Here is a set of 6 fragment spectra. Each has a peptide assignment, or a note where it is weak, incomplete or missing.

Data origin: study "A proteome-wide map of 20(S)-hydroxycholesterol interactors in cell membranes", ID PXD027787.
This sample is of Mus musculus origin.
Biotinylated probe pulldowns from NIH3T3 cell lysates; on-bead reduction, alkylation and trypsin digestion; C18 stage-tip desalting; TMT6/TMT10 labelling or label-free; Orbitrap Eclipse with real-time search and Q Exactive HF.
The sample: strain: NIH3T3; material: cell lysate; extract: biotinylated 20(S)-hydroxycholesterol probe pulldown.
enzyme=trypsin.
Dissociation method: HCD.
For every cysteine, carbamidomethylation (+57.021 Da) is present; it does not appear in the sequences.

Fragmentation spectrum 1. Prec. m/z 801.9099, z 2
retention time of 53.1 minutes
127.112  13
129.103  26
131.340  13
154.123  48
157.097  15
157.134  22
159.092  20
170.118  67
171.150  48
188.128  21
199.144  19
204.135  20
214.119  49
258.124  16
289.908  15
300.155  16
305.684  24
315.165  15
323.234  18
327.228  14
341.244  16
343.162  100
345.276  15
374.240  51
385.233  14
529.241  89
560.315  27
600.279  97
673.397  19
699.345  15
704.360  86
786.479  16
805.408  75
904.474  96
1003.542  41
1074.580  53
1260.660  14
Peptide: (carb)-LGEWAVVTGGTDGIGK
Match probability: 90%
Modifications: carbamylation on the N-terminus | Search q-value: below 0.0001 | Measured neutral mass: 1601.805 Da | Stretches of unproven order: G9-D12, G13-I14, G15-K16
Fragment ions: a1 = 129.103, b1 = 157.097, imm W = 159.092, int VV-CO = 171.150, int VV = 199.144, y2 = 204.135, b2 = 214.119, int WA = 258.124, a3 = 315.165, b3 = 343.162, y4 = 374.240, b4 = 529.241, b5 = 600.279, b6 = 699.345, y8 = 704.360, y9 = 805.408, y10 = 904.474, y11 = 1003.542, y12 = 1074.580, y13 = 1260.660

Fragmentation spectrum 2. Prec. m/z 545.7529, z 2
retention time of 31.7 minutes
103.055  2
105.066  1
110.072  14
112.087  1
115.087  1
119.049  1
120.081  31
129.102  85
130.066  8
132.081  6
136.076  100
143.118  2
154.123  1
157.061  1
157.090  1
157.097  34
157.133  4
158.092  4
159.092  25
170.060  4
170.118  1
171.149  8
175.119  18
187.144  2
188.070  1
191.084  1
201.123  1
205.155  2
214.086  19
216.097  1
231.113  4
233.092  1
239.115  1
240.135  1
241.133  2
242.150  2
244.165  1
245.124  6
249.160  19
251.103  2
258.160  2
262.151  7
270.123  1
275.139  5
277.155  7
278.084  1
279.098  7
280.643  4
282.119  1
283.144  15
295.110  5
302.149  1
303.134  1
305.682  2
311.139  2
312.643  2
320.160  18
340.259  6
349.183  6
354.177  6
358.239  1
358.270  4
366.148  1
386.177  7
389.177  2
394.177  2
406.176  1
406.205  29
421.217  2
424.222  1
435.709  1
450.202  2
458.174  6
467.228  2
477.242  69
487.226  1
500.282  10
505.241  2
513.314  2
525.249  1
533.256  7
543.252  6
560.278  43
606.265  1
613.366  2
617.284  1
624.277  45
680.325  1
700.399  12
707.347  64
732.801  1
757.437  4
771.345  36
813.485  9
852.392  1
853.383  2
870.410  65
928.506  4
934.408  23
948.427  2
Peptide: (carb)-IYFM(ox)AGSSR
Match probability: 80%
Measured neutral mass: 1089.491 Da
Fragment ions: imm R-NH3 = 112.087, imm F = 120.081, a1 = 129.102, imm Y = 136.076, b1 = 157.097, y1-NH3 = 158.092, y1 = 175.119, int AGS = 216.097, y2-NH3 = 245.124, y2 = 262.151, y6-CH4SO^2+ = 280.643, int YF-CO = 283.144, int FM(ox) = 295.110, b2-H2O = 302.149, int YF = 311.139, y6^2+ = 312.643, b2 = 320.160, y3 = 349.183, y7-CH4SO^2+ = 354.177, int FM(ox)A = 366.148, y7^2+ = 386.177, y4-NH3 = 389.177, y4 = 406.205, int YFM(ox) = 458.174, b3 = 467.228, y5 = 477.242, y6-CH4SO = 560.278, y6-H2O = 606.265, y6 = 624.277, y7-CH4SO = 707.347, y7 = 771.345, b8-CH4SO = 852.392, y8-CH4SO = 870.410, y8 = 934.408

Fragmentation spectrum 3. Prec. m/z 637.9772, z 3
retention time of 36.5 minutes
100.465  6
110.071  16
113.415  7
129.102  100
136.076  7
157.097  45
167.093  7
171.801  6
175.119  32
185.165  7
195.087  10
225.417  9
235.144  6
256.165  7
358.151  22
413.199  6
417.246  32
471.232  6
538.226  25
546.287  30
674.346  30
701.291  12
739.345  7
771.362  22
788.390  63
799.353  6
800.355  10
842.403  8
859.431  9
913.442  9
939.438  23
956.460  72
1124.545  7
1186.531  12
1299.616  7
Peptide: (carb)-IVYGHLDDPANQEIER
Match probability: 90%
Modifications: carbamylation on the N-terminus | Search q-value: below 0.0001 | Measured neutral mass: 1910.910 Da | Stretches of unproven order: Y3-H5, D7-P9, I14-E15
Fragment ions: imm H = 110.071, a1 = 129.102, imm Y = 136.076, b1 = 157.097, int GH-CO = 167.093, y1 = 175.119, int GH = 195.087, b2 = 256.165, int YGH = 358.151, y3 = 417.246, int YGHL = 471.232, y4 = 546.287, y5 = 674.346, b13-H2O^2+ = 739.345, y6-NH3 = 771.362, y6 = 788.390, y7-NH3 = 842.403, y7 = 859.431, precursor^2+ = 956.460, b10 = 1124.545, y10 = 1186.531, y11 = 1299.616

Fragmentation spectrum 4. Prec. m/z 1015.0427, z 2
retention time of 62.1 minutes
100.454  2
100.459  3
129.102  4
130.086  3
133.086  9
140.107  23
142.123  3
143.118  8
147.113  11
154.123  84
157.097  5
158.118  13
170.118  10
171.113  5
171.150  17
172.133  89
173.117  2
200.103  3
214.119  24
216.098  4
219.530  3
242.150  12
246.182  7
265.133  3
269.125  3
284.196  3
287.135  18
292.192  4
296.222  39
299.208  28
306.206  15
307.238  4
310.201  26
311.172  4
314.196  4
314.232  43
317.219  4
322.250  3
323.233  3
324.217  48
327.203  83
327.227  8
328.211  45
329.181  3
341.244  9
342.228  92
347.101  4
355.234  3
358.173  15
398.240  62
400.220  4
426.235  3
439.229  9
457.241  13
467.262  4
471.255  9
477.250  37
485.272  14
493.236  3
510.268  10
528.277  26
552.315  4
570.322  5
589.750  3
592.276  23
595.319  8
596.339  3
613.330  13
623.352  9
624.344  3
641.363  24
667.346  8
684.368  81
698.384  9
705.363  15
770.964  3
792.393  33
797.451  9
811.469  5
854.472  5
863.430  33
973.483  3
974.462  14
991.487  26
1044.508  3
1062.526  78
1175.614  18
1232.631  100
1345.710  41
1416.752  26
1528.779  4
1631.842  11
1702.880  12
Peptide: (carb)-IGIASQALGIAQASLDCAVK
Match probability: 90%
Modifications: carbamylation on the N-terminus | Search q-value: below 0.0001 | Measured neutral mass: 2028.071 Da | Stretches of unproven order: none
Fragment ions: a1 = 129.102, y1-NH3 = 130.086, int GI-CO = 143.118, y1 = 147.113, b1 = 157.097, int GI = 171.113, int QA = 200.103, b2 = 214.119, int SQ = 216.098, int GIA = 242.150, y2 = 246.182, int ASQ-H2O = 269.125, int LGI = 284.196, int ASQ = 287.135, a3 = 299.208, y3 = 317.219, b3 = 327.203, int GIAS = 329.181, int DCA = 347.101, int ALGI = 355.234, int ASQA = 358.173, b4 = 398.240, int IASQ = 400.220, b5-H2O = 467.262, y4 = 477.250, b5 = 485.272, y5 = 592.276, b6-H2O = 595.319, b6 = 613.330, b7-NH3 = 667.346, b7 = 684.368, y6 = 705.363, y7 = 792.393, b8 = 797.451, b9 = 854.472, y8 = 863.430, y9-H2O = 973.483, y9-NH3 = 974.462, y9 = 991.487, y10-H2O = 1044.508, y10 = 1062.526, y11 = 1175.614, y12 = 1232.631, y13 = 1345.710, y14 = 1416.752, y16 = 1631.842, y17 = 1702.880

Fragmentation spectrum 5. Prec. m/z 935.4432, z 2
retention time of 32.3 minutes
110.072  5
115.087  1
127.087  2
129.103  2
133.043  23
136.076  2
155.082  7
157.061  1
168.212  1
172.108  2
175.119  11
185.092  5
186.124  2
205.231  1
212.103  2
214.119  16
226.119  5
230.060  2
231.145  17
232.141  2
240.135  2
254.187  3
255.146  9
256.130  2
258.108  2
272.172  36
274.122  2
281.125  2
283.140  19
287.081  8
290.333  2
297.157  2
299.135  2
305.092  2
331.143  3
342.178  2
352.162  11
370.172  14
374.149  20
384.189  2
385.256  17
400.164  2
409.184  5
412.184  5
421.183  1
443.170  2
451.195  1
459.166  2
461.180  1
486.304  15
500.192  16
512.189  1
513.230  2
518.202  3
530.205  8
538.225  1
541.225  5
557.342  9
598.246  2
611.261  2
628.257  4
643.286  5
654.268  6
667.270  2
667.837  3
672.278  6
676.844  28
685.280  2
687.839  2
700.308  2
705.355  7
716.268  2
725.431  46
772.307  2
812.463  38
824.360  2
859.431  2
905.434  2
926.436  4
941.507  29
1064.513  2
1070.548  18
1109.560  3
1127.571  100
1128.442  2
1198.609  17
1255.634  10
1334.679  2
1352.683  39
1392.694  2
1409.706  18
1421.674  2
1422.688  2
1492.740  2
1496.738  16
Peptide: (carb)-GLCSGPGAGEESPAATLPR
Match probability: 85%
Modifications: carbamylation on the N-terminus | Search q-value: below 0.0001 | Measured neutral mass: 1868.872 Da | Stretches of unproven order: G1-L2, P13-A14
Fragment ions: int GP-CO = 127.087, imm C(cam) = 133.043, int GP = 155.082, y1 = 175.119, int SP = 185.092, a2 = 186.124, int GPG = 212.103, b2 = 214.119, int PGA = 226.119, int PAA = 240.135, y2-NH3 = 255.146, int SPA = 256.130, int AGE = 258.108, y2 = 272.172, int LC = 274.122, int GPGA = 283.140, int CSG-H2O = 287.081, int SGPG = 299.135, int CSG = 305.092, b3 = 374.149, y3 = 385.256, int PGAGE = 412.184, b4-H2O = 443.170, b4 = 461.180, y4 = 486.304, b5-H2O = 500.192, b5 = 518.202, int PGAGEE = 541.225, y5 = 557.342, b7-H2O = 654.268, y14-H2O^2+ = 667.837, b7 = 672.278, y14^2+ = 676.844, y15^2+ = 705.355, y7 = 725.431, y8 = 812.463, precursor-H2O^2+ = 926.436, y9 = 941.507, y10 = 1070.548, y11-H2O = 1109.560, y11 = 1127.571, y12 = 1198.609, y13 = 1255.634, y14-H2O = 1334.679, y14 = 1352.683, y15 = 1409.706, y16 = 1496.738

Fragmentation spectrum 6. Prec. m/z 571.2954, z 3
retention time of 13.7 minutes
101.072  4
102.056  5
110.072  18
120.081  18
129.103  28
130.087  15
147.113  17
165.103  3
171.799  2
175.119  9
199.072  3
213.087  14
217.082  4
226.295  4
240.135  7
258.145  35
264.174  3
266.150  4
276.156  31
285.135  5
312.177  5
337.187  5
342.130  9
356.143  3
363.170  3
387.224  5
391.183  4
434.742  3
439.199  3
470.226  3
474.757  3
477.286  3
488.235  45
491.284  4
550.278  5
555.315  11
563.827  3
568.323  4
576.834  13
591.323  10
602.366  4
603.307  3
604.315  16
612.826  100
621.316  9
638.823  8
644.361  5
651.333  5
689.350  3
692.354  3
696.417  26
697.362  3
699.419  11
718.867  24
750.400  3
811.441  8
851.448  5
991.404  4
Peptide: (carb)-SRRPQVTLQDPDEK
Match probability: 70%
Measured neutral mass: 1710.864 Da
Fragment ions: imm Q = 101.072, imm E = 102.056, y1-H2O = 129.103, y1-NH3 = 130.087, y1 = 147.113, int DP = 213.087, y2-H2O = 258.145, y2 = 276.156, int PDE = 342.130, y3 = 391.183, b7^2+ = 434.742, y4-H2O = 470.226, y4 = 488.235, b8^2+ = 491.284, b9^2+ = 555.315, b10-NH3^2+ = 604.315, b10^2+ = 612.826, b5-NH3 = 651.333, b12^2+ = 718.867, b6-NH3 = 750.400, b7-NH3 = 851.448